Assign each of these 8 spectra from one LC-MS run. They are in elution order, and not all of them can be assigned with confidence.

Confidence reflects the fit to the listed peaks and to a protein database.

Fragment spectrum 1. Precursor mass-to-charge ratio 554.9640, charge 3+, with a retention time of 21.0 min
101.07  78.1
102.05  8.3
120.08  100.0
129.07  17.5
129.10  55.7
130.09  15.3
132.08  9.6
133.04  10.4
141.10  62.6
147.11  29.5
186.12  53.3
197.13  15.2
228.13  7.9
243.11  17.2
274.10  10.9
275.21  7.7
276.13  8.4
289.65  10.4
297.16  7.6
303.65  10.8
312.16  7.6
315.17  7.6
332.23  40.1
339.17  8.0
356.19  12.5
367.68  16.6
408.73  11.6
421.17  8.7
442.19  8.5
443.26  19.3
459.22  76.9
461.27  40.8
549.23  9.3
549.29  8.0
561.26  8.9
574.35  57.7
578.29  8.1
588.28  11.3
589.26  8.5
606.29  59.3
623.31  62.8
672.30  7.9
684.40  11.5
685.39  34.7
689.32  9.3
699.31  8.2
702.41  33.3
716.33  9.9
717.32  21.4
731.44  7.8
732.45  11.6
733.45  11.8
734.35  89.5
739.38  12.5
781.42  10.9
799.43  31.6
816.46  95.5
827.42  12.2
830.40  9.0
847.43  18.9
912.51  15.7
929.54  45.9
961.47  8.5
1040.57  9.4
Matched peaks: 147.11 = y1 +K; 275.21 = y2 +K; 332.23 = y3 +G; 461.27 = y4 +E; 574.35 = y5 +L; 702.41 = y6 +Q; 816.46 = y7 +N; 408.73 = y7^2; 929.54 = y8 +L; 739.38 = y13^2; 186.12 = b1 +(cam)-K; 459.22 = b4 +GTD; 606.29 = b5 +F; 303.65 = b5^2; 734.35 = b6 +Q; 367.68 = b6^2; 847.43 = b7 +L; 961.47 = b8 +N; 129.10 = y1-H2O; 130.09 = y1-NH3; 443.26 = y4-H2O; 684.40 = y6-H2O; 685.39 = y6-NH3; 799.43 = y7-NH3; 912.51 = y8-NH3; 1040.57 = y9-NH3; 442.19 = b4-NH3; 588.28 = b5-H2O; 589.26 = b5-NH3; 716.33 = b6-H2O; 717.32 = b6-NH3; 830.40 = b7-NH3; 578.29 = a5; 549.29 = parent-NH3^3; 228.13 = int LN; 243.11 = int NQ; 274.10 = int GTD; 276.13 = int FQ; 297.16 = int EGK-H2O; 315.17 = int EGK; 356.19 = int QLN; 421.17 = int GTDF; 101.07 = Q immonium; 102.05 = E immonium; 120.08 = F immonium
Suggested sequence: (cam)-KGTDFQLNQLEGKK (0.60); alternatively K(cam)GTDFQLNQLEGKK (0.10); alternatively something else (0.30)
The fragments leave the site open.

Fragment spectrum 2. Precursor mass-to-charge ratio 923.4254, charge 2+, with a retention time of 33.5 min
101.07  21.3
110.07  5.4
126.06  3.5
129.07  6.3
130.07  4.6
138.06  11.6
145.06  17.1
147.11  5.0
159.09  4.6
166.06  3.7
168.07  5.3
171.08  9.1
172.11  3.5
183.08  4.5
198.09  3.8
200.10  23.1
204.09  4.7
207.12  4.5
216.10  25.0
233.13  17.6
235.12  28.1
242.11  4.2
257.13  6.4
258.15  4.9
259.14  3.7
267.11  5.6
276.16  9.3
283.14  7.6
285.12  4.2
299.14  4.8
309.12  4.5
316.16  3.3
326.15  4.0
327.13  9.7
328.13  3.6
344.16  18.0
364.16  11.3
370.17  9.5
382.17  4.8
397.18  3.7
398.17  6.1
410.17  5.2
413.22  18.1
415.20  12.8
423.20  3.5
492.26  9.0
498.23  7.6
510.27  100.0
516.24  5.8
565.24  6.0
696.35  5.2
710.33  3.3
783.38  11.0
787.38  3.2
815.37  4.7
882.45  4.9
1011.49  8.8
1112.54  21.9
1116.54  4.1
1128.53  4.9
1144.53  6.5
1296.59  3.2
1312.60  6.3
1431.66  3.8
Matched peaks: 147.11 = y1 +K; 276.16 = y2 +E; 413.22 = y3 +H; 510.27 = y4 +P; 696.35 = y5 +W; 783.38 = y6 +S; 882.45 = y7 +V; 1011.49 = y8 +E; 1112.54 = y9 +T; 1431.66 = y11 +TW(diox); 145.06 = b2 +SG; 216.10 = b3 +A; 344.16 = b4 +Q; 415.20 = b5 +A; 516.24 = b6 +T; 258.15 = y2-H2O; 492.26 = y4-H2O; 1312.60 = y10-H2O; 198.09 = b3-H2O; 326.15 = b4-H2O; 327.13 = b4-NH3; 397.18 = b5-H2O; 398.17 = b5-NH3; 498.23 = b6-H2O; 316.16 = a4; 129.07 = int GA; 172.11 = int AQ-CO; 200.10 = int AQ; 207.12 = int PH-CO; 235.12 = int PH; 257.13 = int GAQ; 267.11 = int HE; 364.16 = int PHE; 101.07 = Q immonium; 110.07 = H immonium; 159.09 = W immonium
Suggested sequence: SGAQATW(diox)TEVSWPHEK (0.90)

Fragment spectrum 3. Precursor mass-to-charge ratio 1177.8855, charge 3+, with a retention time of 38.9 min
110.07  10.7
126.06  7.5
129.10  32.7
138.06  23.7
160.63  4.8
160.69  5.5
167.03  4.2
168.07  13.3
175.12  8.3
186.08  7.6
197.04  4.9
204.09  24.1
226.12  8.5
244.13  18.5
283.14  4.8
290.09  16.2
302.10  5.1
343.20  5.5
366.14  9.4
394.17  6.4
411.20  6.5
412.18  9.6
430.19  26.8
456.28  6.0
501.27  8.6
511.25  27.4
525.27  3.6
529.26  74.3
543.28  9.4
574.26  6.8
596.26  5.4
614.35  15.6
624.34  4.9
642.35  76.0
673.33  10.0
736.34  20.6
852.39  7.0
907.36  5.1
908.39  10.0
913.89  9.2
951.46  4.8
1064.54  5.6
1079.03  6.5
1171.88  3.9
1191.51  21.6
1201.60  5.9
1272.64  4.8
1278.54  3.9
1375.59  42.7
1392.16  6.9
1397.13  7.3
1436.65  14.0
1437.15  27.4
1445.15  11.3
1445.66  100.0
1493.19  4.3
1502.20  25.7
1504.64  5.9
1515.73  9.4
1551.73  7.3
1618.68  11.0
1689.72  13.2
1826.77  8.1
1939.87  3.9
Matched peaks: no ion series assigned
Suggested sequence: no reliable match

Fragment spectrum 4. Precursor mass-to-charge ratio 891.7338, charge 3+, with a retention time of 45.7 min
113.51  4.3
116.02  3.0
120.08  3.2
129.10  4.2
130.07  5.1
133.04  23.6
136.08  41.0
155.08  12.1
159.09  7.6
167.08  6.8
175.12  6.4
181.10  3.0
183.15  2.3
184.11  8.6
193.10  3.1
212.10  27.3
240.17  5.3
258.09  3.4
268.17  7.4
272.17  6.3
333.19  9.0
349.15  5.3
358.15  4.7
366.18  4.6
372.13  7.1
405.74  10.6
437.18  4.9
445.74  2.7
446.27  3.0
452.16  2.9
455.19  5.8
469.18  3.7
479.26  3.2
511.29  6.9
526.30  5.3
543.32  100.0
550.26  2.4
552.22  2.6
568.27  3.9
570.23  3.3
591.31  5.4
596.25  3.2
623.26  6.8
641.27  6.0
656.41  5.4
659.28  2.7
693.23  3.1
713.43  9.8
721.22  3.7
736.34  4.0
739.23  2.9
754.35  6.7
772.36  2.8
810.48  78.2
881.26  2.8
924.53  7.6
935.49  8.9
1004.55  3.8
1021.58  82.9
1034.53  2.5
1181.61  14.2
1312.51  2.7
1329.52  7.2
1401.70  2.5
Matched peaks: no ion series assigned
Suggested sequence: not identified

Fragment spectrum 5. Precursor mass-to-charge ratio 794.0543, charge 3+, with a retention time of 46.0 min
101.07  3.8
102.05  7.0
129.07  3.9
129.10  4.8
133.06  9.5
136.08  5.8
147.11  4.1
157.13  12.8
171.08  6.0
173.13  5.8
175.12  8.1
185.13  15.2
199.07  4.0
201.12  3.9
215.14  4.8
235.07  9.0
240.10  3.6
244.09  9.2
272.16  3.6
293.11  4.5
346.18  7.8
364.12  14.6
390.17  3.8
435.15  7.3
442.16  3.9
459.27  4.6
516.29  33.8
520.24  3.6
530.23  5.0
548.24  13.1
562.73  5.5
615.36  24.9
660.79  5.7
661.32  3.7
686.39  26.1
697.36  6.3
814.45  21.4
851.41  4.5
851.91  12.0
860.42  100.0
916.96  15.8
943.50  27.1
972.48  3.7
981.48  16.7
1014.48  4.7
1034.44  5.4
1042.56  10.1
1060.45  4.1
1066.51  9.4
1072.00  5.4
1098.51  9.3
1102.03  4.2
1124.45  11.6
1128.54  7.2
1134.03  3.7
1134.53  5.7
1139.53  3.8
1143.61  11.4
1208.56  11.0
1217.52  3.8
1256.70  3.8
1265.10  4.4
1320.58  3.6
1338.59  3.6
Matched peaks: 175.12 = y1 +R; 346.18 = y3 +GN; 459.27 = y4 +L; 516.29 = y5 +G; 615.36 = y6 +V; 686.39 = y7 +A; 814.45 = y8 +Q; 943.50 = y9 +E; 1042.56 = y10 +V; 1143.61 = y11 +T; 1256.70 = y12 +I; 697.36 = y13^2 +D(na); 860.42 = y16^2 +PND; 916.96 = y17^2 +I; 981.48 = y18^2 +E; 1098.51 = y20^2 +SM(ox); 1134.03 = y21^2 +A; 185.13 = b2 +IA; 272.16 = b3 +S; 548.24 = b5 +M(ox)E; 661.32 = b6 +I; 1124.45 = b10; 1338.59 = b12 +IT; 851.41 = y16-H2O^2; 851.91 = y16-NH3^2; 972.48 = y18-H2O^2; 1066.51 = y20-CH4SO^2; 1102.03 = y21-CH4SO^2; 530.23 = b5-H2O; 1060.45 = b10-CH4SO; 1320.58 = b12-H2O; 157.13 = a2; 520.24 = a5; 173.13 = int TV-CO; 201.12 = int TV; 215.14 = int IT; 235.07 = int SM(ox); 364.12 = int SM(ox)E; 390.17 = int M(ox)EI; 435.15 = int ASM(ox)E; 101.07 = Q immonium; 102.05 = E immonium; 1134.53 = y21^2 M+1
Suggested sequence: IASM(ox)EIPNDDITVEQAVGLGNR, carrying a sodium ion in place of a proton (+21.982 Da) at an undetermined site (0.90)

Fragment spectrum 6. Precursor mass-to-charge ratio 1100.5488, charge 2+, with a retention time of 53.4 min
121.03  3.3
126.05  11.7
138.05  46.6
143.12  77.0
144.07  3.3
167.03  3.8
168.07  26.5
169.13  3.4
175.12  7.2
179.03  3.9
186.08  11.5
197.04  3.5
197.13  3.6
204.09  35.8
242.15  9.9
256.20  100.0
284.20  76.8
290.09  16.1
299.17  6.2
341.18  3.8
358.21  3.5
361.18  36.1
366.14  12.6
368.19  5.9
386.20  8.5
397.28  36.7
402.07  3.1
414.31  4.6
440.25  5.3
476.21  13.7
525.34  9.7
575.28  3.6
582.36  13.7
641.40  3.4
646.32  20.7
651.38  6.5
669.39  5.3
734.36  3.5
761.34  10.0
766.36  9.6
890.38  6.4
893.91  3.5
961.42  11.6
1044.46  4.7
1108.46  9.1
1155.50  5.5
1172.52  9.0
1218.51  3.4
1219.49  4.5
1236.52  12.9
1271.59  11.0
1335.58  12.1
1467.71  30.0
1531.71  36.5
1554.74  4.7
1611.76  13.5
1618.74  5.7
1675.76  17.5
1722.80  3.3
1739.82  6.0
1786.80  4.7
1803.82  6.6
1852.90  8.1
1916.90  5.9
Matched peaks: 175.12 = y1 +R; 361.18 = y3 +GE; 476.21 = y4 +D; 575.28 = y5 +V; 646.32 = y6 +A; 761.34 = y7 +D; 890.38 = y8 +E; 961.42 = y9 +A; 1108.46 = y10 +M(ox); 1236.52 = y11 +Q; 1335.58 = y12 +V; 1531.71 = y14 +PV; 766.36 = y14^2; 1618.74 = y15 +S; 1675.76 = y16 +G; 1803.82 = y17 +Q; 1916.90 = y18 +L; 284.20 = b2 +(cam)-II; 397.28 = b3 +L; 525.34 = b4 +Q; 582.36 = b5 +G; 669.39 = b6 +S; 1044.46 = y10-CH4SO; 1172.52 = y11-CH4SO; 1218.51 = y11-H2O; 1219.49 = y11-NH3; 1271.59 = y12-CH4SO; 1467.71 = y14-CH4SO; 734.36 = y14-CH4SO^2; 1554.74 = y15-CH4SO; 1611.76 = y16-CH4SO; 1739.82 = y17-CH4SO; 1786.80 = y17-NH3; 1852.90 = y18-CH4SO; 651.38 = b6-H2O; 143.12 = a1; 256.20 = a2; 641.40 = a6; 169.13 = int PV-CO; 197.13 = int PV; 242.15 = int LQ; 299.17 = int LQG; 341.18 = int GSPV; 386.20 = int LQGS
Suggested sequence: (cam)-IILQGSPVVQM(ox)AEDAVDGER (0.75); alternatively something else (0.25)

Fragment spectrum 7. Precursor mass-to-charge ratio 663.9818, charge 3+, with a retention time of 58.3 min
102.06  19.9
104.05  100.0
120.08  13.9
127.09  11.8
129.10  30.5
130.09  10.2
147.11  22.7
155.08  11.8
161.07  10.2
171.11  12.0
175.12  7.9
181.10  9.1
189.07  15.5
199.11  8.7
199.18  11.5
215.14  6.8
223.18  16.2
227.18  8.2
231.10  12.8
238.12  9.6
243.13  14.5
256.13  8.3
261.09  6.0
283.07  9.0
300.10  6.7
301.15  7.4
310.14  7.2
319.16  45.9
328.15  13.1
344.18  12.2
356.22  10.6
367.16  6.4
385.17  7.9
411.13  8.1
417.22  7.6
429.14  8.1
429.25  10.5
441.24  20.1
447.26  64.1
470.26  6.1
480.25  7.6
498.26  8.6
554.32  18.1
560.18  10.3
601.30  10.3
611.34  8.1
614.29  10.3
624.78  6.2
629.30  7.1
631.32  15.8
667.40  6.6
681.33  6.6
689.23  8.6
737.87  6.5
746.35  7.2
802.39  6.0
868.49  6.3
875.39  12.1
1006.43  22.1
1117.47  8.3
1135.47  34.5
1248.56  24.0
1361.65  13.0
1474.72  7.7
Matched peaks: 147.11 = y1 +K; 319.16 = y3 +GD; 447.26 = y4 +K; 875.39 = y7 +E(-h2o)DW(ox); 1006.43 = y8 +M; 1135.47 = y9 +E; 1248.56 = y10 +I; 624.78 = y10^2; 1361.65 = y11 +L; 681.33 = y11^2; 1474.72 = y12 +L; 737.87 = y12^2; 802.39 = y13^2 +E; 601.30 = y15^3 +PT; 189.07 = b2 +MG; 629.30 = b6; 129.10 = y1-H2O; 130.09 = y1-NH3; 301.15 = y3-H2O; 429.25 = y4-H2O; 631.32 = y5-H2O; 746.35 = y6-H2O; 1117.47 = y9-H2O; 161.07 = a2; 127.09 = int GP-CO; 155.08 = int GP; 171.11 = int PT-CO; 181.10 = int PT-H2O; 199.11 = int PT; 199.18 = int LL-CO; 215.14 = int EL-CO; 227.18 = int LL; 231.10 = int TE; 238.12 = int GPT-H2O; 243.13 = int EL; 256.13 = int GPT; 261.09 = int EM; 310.14 = int PTE-H2O; 328.15 = int PTE; 344.18 = int TEL; 356.22 = int ELL; 385.17 = int GPTE; 411.13 = int E(-h2o)DW(ox)-H2O; 429.14 = int E(-h2o)DW(ox); 441.24 = int PTEL; 554.32 = int PTELL; 560.18 = int ME(-h2o)DW(ox); 667.40 = int PTELLI; 102.06 = E immonium; 104.05 = M immonium
Suggested sequence: MGPTELLIEME(-h2o)DW(ox)KGDK (0.90)

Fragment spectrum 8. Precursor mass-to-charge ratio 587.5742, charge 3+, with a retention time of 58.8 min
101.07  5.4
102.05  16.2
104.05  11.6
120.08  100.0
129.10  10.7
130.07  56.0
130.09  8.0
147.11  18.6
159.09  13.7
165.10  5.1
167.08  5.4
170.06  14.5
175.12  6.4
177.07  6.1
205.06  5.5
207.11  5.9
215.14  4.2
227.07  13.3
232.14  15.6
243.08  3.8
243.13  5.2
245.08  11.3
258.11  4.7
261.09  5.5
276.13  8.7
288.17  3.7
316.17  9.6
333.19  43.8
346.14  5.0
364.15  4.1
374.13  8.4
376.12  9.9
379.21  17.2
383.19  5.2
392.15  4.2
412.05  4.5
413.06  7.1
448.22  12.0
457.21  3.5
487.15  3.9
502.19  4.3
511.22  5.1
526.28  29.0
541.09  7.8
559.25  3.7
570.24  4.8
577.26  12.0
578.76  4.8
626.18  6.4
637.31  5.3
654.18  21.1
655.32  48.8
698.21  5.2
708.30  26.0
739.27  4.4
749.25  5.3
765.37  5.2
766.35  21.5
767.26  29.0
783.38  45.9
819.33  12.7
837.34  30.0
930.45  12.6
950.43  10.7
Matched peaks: 147.11 = y1 +K; 333.19 = y2 +W; 448.22 = y3 +D; 577.26 = y4 +E; 708.30 = y5 +M; 837.34 = y6 +E; 950.43 = y7 +I; 205.06 = b2 +M(ox)G; 698.21 = b6; 129.10 = y1-H2O; 130.09 = y1-NH3; 316.17 = y2-NH3; 559.25 = y4-H2O; 346.14 = y5-NH3^2; 819.33 = y6-H2O; 177.07 = a2; 376.12 = int MED; 102.05 = E immonium; 104.05 = M immonium; 159.09 = W immonium
Suggested sequence: M(ox)GPTELLIEMEDWK + an iron(III) ion in place of three protons (+52.911 Da) (site open) (0.85); alternatively something else (0.15)

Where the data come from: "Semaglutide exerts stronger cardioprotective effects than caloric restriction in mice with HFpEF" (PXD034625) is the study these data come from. The sample under study is from Mus musculus. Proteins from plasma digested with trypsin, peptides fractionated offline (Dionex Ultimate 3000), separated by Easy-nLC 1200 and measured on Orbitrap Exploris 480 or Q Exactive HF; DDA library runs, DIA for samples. Sample conditions: material: blood plasma. The protease used was trypsin. Spectra were acquired by HCD fragmentation.